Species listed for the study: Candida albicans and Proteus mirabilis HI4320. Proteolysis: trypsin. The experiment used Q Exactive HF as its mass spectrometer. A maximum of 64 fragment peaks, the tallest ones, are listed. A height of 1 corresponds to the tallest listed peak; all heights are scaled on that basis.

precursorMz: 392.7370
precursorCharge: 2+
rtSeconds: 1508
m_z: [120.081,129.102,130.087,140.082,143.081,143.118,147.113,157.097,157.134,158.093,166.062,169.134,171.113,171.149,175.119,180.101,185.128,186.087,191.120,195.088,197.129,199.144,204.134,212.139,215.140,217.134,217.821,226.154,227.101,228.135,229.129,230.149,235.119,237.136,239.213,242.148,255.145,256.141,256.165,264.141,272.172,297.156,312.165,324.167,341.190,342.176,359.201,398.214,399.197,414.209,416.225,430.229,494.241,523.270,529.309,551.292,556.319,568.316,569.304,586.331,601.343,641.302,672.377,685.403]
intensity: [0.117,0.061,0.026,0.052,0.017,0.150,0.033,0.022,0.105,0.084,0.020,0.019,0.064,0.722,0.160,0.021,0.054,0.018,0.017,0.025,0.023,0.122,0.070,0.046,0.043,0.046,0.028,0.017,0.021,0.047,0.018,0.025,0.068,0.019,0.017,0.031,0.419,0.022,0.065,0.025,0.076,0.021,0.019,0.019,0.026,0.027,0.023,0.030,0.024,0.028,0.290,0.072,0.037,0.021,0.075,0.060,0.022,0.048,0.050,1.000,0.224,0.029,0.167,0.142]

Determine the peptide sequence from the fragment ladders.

Charge 2+ and m/z 392.7370 put the neutral mass of the precursor at 783.459 Da.

y ions: C-terminus first, starting mass water plus a proton (19.018):
y1 175.119: +156.101 = R
y2 272.172: +97.053 = P
y3 359.201: +87.029 = S
y4 416.225: +57.024 = G
y5 529.309: +113.084 = L/I
y6 586.331: +57.022 = G
y7 685.403: +99.072 = V
Delta (MH+ - last y): 99.06 = V

b series, N-terminal end first, starting from the mass of a proton (1.007):
b2 199.144: +198.137 = maybe V + V
b3 256.165: +57.021 = G

For the matched peptide, VVGIGSPR, the calculated mass is 783.460 Da. These steps cannot tell L from I.

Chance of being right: 0.99
Ions assigned:
internal-VG-28	129.102
internal-GI-28	143.118
internal-VG	157.097
y1-17	158.093
internal-GI	171.113
a2	171.149
y1	175.119
b2	199.144
internal-GIG	228.135
y2-17	255.145
b3	256.165
y2	272.172
y3-18	341.190
y3-17	342.176
y3	359.201
y4-18	398.214
y4-17	399.197
y4	416.225
y5	529.309
y6-18	568.316
y6-17	569.304
y6	586.331
y7	685.403